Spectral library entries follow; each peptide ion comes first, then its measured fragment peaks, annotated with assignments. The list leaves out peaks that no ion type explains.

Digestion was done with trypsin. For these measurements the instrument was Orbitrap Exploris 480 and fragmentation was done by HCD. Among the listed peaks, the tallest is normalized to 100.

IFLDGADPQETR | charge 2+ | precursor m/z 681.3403
102.056;2% [Imm-E]
120.081;28% [Imm-F]
129.067;2% [GA internal]
175.119;7% [y_1]
201.125;3% [LD-CO internal]
229.120;5% [LD internal]
233.166;78% [a_2]
244.095;3% [DGA internal]
261.161;58% [b_2]
276.167;8% [y_2]
286.142;3% [LDG internal]
359.122;3% [DGAD internal]
374.245;4% [b_3]
489.278;3% [b_4]
533.274;2% [y_4]
551.264;5% [y_10++]
613.303;4% [y_5-NH3]
630.324;100% [y_5]
745.349;21% [y_6]
816.386;9% [y_7]
873.410;43% [y_8]
970.419;2% [y_9-H2O]
988.438;74% [y_9]
1083.520;3% [y_10-H2O]
1101.524;67% [y_10]
1248.601;8% [y_11]
Certainty: confident

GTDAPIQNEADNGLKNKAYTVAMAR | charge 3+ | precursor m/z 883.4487
131.082;4% [a_2]
136.076;4% [Imm-Y]
141.067;6% [b_2-H2O]
159.077;8% [b_2]
175.120;17% [y_1]
183.151;15% [PI-CO internal]
187.073;4% [DA internal]
211.146;7% [PI internal]
256.095;27% [b_3-H2O]
274.105;39% [b_3]
288.121;4% [TDA internal]
317.148;12% [a_4]
327.131;8% [b_4-H2O]
339.203;7% [PIQ internal]
345.144;17% [b_4]
442.197;5% [b_5]
448.234;3% [y_4]
527.284;4% [a_6]
530.278;4% [y_5-NH3]
555.286;5% [b_6]
562.795;4% [y_10++]
626.848;7% [y_11++]
648.354;7% [y_6]
760.404;5% [y_14-NH3++]
768.918;13% [y_14++]
792.415;12% [y_22+++]
793.403;5% [y_7-H2O]
811.416;17% [y_7]
812.416;17% [y_7 13C]
826.433;4% [y_15++]
826.942;7% [y_15++ 13C]
861.953;18% [y_16++]
865.430;5% [y_8-NH3]
877.448;6% [precursor-H2O+++]
926.480;15% [y_17++]
974.992;7% [y_18-NH3++]
983.500;33% [y_18++]
984.002;44% [y_18++ 13C]
1038.515;8% [y_19-H2O++]
1039.026;16% [y_19-NH3++]
1039.525;25% [y_19-NH3++ 13C]
1047.538;33% [y_19++]
1104.076;17% [y_20++]
1124.603;11% [y_10]
1144.088;21% [y_21-NH3++]
1152.596;100% [y_21++]
1422.784;5% [y_13]
Certainty: confident

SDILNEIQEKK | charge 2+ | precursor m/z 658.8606
129.103;22% [y_1-H2O]
130.087;6% [y_1-NH3]
147.114;17% [y_1]
175.072;10% [a_2]
203.067;24% [b_2]
275.207;16% [y_2]
288.159;7% [a_3]
316.153;61% [b_3]
357.178;6% [LNE internal]
404.252;12% [y_3]
429.234;8% [b_4]
444.742;3% [y_7++]
485.239;9% [NEIQ internal]
501.287;21% [y_8++]
514.302;6% [y_4-H2O]
515.289;7% [y_4-NH3]
532.310;17% [y_4]
543.278;3% [b_5]
557.830;26% [y_9++]
645.396;26% [y_5]
650.344;10% [precursor-NH3++]
672.323;9% [b_6]
756.429;6% [y_6-H2O]
757.414;4% [y_6-NH3]
774.440;27% [y_6]
870.474;5% [y_7-H2O]
871.460;19% [y_7-NH3]
888.483;100% [y_7]
984.536;12% [y_8-NH3]
1001.568;69% [y_8]
1114.652;10% [y_9]
Certainty: confident